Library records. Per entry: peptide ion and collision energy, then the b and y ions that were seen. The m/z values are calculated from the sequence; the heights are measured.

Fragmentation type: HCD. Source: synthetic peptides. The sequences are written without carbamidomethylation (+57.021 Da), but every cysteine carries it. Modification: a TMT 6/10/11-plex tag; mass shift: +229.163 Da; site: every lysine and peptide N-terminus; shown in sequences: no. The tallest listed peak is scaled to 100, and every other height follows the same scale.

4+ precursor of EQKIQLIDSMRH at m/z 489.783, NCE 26
[156.077,23] y1
[265.629,7] y4++
[323.142,7] y5++
[379.684,10] y6++
[422.768,67] b3++
[443.218,3] y3
[479.310,67] b4++
[530.250,20] y4
[543.340,100] b5++
[599.882,97] b6++
[601.018,17] b11+++
[645.277,77] y5
[656.424,7] b7++
[713.937,7] b8++
[758.361,20] y6
[871.445,10] y7

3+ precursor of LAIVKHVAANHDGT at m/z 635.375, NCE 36
[120.066,4] y1
[343.254,24] b1
[414.291,16] b2
[429.173,23] y4
[492.355,53] b5++
[527.375,19] b3
[543.216,4] y5
[560.884,100] b6++
[610.418,73] b7++
[614.253,5] y6
[626.444,12] b4
[645.937,72] b8++
[681.455,38] b9++
[685.290,7] y7
[738.477,90] b10++
[781.436,3] y13++
[784.358,3] y8
[864.520,3] b12++

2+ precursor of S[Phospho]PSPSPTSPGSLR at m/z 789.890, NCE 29
[175.119,21] y1
[288.203,4] y2
[375.235,1] y3
[397.169,100] b1
[407.725,1] y8++
[499.767,3] y10++
[529.309,15] y5
[581.253,4] b3
[591.809,2] y12++
[616.341,6] y6
[678.306,1] b4
[717.389,2] y7
[765.338,5] b5
[814.442,13] y8
[901.474,3] y9
[998.527,27] y10
[1085.559,3] y11
[1182.611,69] y12
[1404.661,2] b12

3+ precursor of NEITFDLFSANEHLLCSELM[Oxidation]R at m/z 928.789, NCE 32
[175.119,15] y1
[322.154,1] y2
[344.213,8] b1
[435.238,4] y3
[473.256,21] b2
[564.281,1] y4
[586.340,33] b3
[587.789,5] y9++
[651.313,6] y5
[652.310,3] y10++
[687.387,28] b4
[709.332,2] y11++
[744.850,1] y12++
[788.366,3] y13++
[811.344,12] y6
[834.456,11] b5
[874.428,24] b13++
[918.443,2] y15++
[924.428,20] y7
[930.970,12] b14++
[949.483,100] b6
[987.512,8] b15++
[1037.512,14] y8
[1062.567,50] b7
[1067.527,3] b16++
[1174.571,8] y9
[1175.565,7] b18++
[1209.635,19] b8
[1296.667,10] b9
[1303.613,3] y10
[1367.704,5] b10
[1417.656,3] y11
[1481.747,6] b11
[1575.725,2] y13
[1610.790,12] b12

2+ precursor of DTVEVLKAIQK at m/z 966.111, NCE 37
[345.197,56] b1
[376.276,71] y1
[446.245,47] b2
[504.334,63] y2
[523.360,9] y5++
[545.313,34] b3
[579.902,20] y6++
[617.418,40] y3
[622.387,30] b7++
[629.437,21] y7++
[657.905,33] b8++
[674.356,100] b4
[688.456,63] y4
[693.958,10] y8++
[714.447,23] b9++
[743.492,8] y9++
[773.424,61] b5
[778.477,14] b10++
[794.016,50] y10++
[886.508,43] b6
[1045.713,37] y5
[1158.797,35] y6
[1243.766,41] b7
[1257.866,23] y7
[1314.803,31] b8
[1386.908,21] y8
[1427.887,24] b9
[1485.977,6] y9
[1555.946,9] b10
[1587.025,10] y10

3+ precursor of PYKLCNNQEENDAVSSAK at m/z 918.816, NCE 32
[376.276,25] y1
[424.276,8] b3++
[447.313,21] y2
[480.818,8] b4++
[490.286,4] b2
[534.345,29] y3
[560.833,17] b5++
[617.855,12] b6++
[621.377,100] y4
[674.876,21] b7++
[720.445,38] y5
[738.905,38] b8++
[791.482,46] y6
[803.427,50] b9++
[847.544,4] b3
[867.948,46] b10++
[906.509,17] y7
[924.969,21] b11++
[960.628,4] b4
[982.483,83] b12++
[1018.001,42] b13++
[1020.552,21] y8
[1067.536,33] b14++
[1111.052,8] b15++
[1149.595,12] y9
[1278.637,8] y10

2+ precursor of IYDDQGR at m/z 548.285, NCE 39
[175.119,45] y1
[232.140,4] y2
[343.254,28] b1
[360.199,100] y3
[475.226,36] y4
[506.318,12] b2
[590.253,6] y5
[621.345,32] b3
[736.371,55] b4
[864.430,6] b5

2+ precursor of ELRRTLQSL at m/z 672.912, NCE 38
[219.134,17] y2
[359.213,67] b1
[392.753,17] b4++
[437.267,33] y7++
[493.809,100] y8++
[563.848,50] b7++
[607.364,83] b8++
[628.398,17] b3
[717.425,33] y6
[986.611,17] y8

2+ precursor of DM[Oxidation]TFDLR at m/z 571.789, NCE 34
[175.119,11] y1
[288.203,100] y2
[345.197,6] b1
[550.298,3] y4
[593.280,1] b3
[651.346,1] y5
[855.376,16] b5

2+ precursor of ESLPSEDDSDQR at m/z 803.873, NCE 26
[175.119,3] y1
[303.178,100] y2
[359.213,9] b1
[446.245,2] b2
[505.237,33] y4
[559.329,28] b3
[620.263,23] y5
[735.290,6] y6
[872.456,5] b6
[987.483,24] b7
[1048.418,23] y9
[1102.510,24] b8
[1161.502,2] y10
[1248.534,9] y11
[1304.569,73] b10
[1432.628,3] b11

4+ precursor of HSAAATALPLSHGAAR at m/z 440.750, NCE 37
[175.119,16] y1
[184.118,19] b1++
[227.634,46] b2++
[246.156,3] y2
[256.140,21] y5++
[263.153,54] b3++
[270.152,3] y8+++
[298.671,48] b4++
[299.656,22] y6++
[317.193,4] y3
[334.190,12] b5++
[356.198,14] y7++
[367.229,51] b1
[374.215,46] y4
[384.714,8] b6++
[404.725,82] y8++
[420.232,5] b7++
[436.246,17] y14+++
[454.261,38] b2
[461.267,10] y9++
[496.785,1] y10++
[511.274,31] y5
[525.298,44] b3
[596.335,38] b4
[598.306,75] y6
[667.372,16] b5
[711.390,30] y7
[768.420,5] b6
[793.436,1] b15++
[808.442,100] y8
[839.457,6] b7
[921.526,6] y9
[952.541,1] b8
[992.564,3] y10